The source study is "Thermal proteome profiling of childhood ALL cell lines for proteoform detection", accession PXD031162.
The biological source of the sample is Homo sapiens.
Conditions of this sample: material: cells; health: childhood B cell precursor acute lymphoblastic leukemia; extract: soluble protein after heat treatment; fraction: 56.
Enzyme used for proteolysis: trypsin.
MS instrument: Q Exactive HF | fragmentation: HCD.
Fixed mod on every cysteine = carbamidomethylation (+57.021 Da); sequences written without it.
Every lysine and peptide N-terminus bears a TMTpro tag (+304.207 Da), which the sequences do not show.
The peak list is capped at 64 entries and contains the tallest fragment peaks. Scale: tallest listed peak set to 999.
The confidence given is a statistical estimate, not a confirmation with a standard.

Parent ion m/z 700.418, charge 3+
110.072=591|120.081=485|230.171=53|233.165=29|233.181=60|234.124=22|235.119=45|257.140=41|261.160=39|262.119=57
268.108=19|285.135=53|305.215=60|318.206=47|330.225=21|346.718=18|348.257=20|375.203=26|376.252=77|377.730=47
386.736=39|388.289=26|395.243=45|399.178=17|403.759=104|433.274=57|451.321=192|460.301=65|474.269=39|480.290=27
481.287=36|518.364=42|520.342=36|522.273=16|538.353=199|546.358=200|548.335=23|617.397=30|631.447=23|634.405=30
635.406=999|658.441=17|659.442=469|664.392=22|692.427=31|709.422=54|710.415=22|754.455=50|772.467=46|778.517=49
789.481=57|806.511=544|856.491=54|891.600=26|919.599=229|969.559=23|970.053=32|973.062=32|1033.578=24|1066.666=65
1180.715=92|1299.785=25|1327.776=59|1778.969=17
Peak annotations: {"y1 +K": 451.321, "y2 +S": 538.353, "y3 +P": 635.406, "y3^2": 318.206, "y4 +H": 772.467, "y4^2": 386.736, "y6 +NF": 1033.578, "b1 +A": 376.252, "b2 +G": 433.274, "b3 +L": 546.358, "b4 +L": 659.442, "b5 +F": 806.511, "b6 +I": 919.599, "b7 +F": 1066.666, "b8 +N": 1180.715, "b9 +F": 1327.776, "y2-18": 520.342, "y3-18": 617.397, "y4-18": 754.455, "y4-18^2": 377.730, "a1": 348.257, "a3": 518.364, "a4": 631.447, "a5": 778.517, "a6": 891.600, "a9": 1299.785, "int(LF-28)": 233.165, "int(FN-28)": 234.124, "int(HP)": 235.119, "int(FH-28)": 257.140, "int(LF)": 261.160, "int(FN)": 262.119, "int(FH)": 285.135, "int(IFN)": 375.203, "int(NFH)": 399.178, "int(FIFN)": 522.273, "immonium H": 110.072, "immonium F": 120.081, "tag ion": 305.215}
Putative peptide: AGLLFIFNFHPSK (0.99)
Formula: C90[13C]14H157N19[15N]4O22; Monoisotopic mass: 2098.2225 Da; Explained intensity: 85%; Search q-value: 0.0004; Organism: Homo sapiens; Precursor neutral mass: 2098.232 Da; Order not fixed by the main ion series: none